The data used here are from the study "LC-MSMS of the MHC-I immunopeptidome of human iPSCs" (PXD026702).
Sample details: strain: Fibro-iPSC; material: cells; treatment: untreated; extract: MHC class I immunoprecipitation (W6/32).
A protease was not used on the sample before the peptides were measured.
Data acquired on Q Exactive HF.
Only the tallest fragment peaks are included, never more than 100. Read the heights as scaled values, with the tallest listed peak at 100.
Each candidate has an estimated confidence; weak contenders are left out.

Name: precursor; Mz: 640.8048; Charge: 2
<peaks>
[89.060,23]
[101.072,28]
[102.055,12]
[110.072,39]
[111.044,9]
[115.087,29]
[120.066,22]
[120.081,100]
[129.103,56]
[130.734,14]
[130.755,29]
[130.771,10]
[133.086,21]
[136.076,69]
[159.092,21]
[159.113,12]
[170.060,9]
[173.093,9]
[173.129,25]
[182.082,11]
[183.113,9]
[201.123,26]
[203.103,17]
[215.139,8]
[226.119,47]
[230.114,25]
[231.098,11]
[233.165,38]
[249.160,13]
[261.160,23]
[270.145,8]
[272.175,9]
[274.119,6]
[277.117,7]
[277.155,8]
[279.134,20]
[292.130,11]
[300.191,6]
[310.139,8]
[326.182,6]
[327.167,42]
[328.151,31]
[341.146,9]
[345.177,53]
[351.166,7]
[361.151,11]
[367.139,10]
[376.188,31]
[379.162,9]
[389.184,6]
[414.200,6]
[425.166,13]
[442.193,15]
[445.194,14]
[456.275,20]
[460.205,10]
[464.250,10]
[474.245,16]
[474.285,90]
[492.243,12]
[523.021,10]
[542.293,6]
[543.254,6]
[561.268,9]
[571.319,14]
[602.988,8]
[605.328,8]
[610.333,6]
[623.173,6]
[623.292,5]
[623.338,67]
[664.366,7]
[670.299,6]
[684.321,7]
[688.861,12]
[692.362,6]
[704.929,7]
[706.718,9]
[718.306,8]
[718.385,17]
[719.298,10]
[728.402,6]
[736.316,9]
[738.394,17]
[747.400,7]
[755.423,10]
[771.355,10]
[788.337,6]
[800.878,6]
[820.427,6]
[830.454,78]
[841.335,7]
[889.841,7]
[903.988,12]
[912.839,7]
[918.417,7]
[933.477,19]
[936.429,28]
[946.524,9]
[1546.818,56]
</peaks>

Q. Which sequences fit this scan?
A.
1. LSSGFSLEDPQT (99%)

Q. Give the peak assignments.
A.
101.072: Q immonium
102.055: y1-H2O
120.066: y1
120.081: F immonium
173.129: a2
183.113: b2-H2O
201.123: b2
230.114: y2-H2O
231.098: y2-NH3
270.145: b3-H2O
274.119: internal SGF-H2O
292.130: internal SGF
327.167: b4-H2O
328.151: y3-NH3
341.146: internal DPQ
345.177: b4
379.162: internal SSGF
442.193: y4-H2O
445.194: internal SLED
460.205: y4
464.250: a5
492.243: b5
561.268: b6-H2O
664.366: a7
684.321: y6-H2O
692.362: b7
771.355: y7-H2O
918.417: b9-H2O
936.429: b9

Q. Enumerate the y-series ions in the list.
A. y1 and y4.

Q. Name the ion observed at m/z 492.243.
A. The annotation at m/z 492.243 is b5, which stands for the first 5 residues (LSSGF), charge 1+.

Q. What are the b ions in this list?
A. b2, b4, b5, b7 and b9.